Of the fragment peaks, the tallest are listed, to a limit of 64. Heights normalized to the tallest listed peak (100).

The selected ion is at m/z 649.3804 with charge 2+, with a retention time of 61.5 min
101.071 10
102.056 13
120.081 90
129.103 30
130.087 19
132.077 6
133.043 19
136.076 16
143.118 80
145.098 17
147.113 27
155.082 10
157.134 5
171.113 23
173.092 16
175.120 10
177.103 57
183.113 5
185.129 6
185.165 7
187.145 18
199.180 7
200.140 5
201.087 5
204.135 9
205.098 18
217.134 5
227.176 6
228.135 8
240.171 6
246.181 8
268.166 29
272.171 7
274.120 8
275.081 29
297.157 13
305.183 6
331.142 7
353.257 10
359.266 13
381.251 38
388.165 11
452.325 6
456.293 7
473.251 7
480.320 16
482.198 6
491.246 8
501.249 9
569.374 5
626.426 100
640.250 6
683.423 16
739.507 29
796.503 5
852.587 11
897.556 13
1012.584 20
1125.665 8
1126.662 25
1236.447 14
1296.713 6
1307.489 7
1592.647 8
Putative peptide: TALDTLNLALPR - 99%
Molecular formula: C57H100N16O18
Calculated mass: 1296.7402 Da
Error: +4.7 ppm
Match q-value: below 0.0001
Precursor neutral mass: 1296.746 Da
Order not shown by the fragments: T1-A2, A9-L10
Explained peaks: 175.12 -> y1 +R, 272.17 -> y2 +P, 456.29 -> y4 +AL, 569.37 -> y5 +L, 683.42 -> y6 +N, 796.50 -> y7 +L, 897.56 -> y8 +T, 1012.58 -> y9 +D, 1125.67 -> y10 +L, 173.09 -> b2 +TA, 155.08 -> b2-H2O, 268.17 -> b3-H2O, 145.10 -> a2
Probable second peptide in the scan: AVGGC(+57.02)LLPGILVK, 2+, precursor 648.89. Ions: 147.11 -> y1, 171.11 -> b2, 228.14 -> b3, 246.18 -> y2, 359.27 -> y3, 626.43 -> y6, 739.51 -> y7, 1126.66 -> y11

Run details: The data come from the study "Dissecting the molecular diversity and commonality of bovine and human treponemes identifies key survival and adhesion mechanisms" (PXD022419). Experimental condition: material: cell pellet. Proteolysis: trypsin. Analysis was carried out on Q Exactive.